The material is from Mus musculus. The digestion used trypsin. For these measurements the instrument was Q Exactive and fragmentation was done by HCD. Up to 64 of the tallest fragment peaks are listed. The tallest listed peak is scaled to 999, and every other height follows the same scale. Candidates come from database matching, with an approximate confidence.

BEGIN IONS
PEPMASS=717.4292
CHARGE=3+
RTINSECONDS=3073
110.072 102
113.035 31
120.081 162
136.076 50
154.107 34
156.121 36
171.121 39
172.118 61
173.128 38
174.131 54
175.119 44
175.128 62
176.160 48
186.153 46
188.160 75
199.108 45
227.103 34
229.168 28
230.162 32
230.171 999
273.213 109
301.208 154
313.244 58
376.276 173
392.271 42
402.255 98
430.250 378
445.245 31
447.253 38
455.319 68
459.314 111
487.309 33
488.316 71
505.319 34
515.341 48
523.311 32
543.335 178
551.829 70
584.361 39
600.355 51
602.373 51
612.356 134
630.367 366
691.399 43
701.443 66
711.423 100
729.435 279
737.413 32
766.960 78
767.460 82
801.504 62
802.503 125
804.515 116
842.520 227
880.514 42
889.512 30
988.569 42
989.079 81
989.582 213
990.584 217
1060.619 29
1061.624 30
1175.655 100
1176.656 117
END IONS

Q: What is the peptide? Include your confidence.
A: [+229.1629]-AELSVIFADK[+229.1629]P[+15.9949]EK[+229.1629], high

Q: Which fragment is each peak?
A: whole tag = 230.171; b2+ = 430.250; b4+ = 630.367; b5+ = 729.435; b6+ = 842.520; b7+ iso1 = 990.584; b7+ = 989.582; b3+ = 543.335; y1+ = 376.276; F immonium = 120.081; b1+ = 301.208; b4-H2O+ = 612.356; b9+ iso1 = 1176.656; a1+ = 273.213; b9+ = 1175.655; y8++ = 711.423; a2+ = 402.255; b10++ iso1 = 767.460; b10++ = 766.960; y4++ = 488.316; a5+ = 701.443; y3-H2O+ = 600.355; a4+ = 602.373; a3+ = 515.341; internal-FADK[+229.1629] = 691.399; y2+ = 505.319; y2-H2O+ = 487.309; b8+ iso1 = 1061.624; b8+ = 1060.619

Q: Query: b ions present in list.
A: b1, b2, b3, b4, b5, b6, b7, b8, b9 and b10.

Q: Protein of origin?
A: Long-chain-fatty-acid--CoA ligase 1 (Acsl1, P41216), residues 194 to 206.

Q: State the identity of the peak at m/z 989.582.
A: The signal at m/z 989.582 corresponds to b7+, namely the first 7 residues (AELSVIF), charge 1+.

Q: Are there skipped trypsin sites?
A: No, none.